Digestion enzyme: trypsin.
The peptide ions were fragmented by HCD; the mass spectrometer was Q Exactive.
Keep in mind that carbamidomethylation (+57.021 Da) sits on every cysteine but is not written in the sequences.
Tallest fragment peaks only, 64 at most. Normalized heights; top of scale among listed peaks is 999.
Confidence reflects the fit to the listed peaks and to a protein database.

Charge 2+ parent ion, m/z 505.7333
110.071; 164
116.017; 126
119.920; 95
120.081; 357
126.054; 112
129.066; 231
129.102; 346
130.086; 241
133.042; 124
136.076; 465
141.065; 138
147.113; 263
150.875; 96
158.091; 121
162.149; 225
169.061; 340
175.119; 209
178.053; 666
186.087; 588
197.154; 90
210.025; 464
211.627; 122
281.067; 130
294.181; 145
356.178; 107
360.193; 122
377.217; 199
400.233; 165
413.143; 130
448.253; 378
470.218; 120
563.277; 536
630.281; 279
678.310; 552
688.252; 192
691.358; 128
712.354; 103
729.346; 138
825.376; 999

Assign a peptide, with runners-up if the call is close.
- GQFDDATTR - 90%

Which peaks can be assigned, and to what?
825.376: y7 | 186.087: b2 | 678.310: y6 | 563.277: y5 | 448.253: y4 | 120.081: imm F | 169.061: b2-NH3 | 175.119: y1 | 377.217: y3 | 360.193: y3-NH3 | 158.091: a2

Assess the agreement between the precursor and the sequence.
The mass error is +5.5 ppm, as the calculated m/z is 505.7305.

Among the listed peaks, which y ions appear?
y1, y3, y4, y5, y6 and y7.

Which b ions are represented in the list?
b2.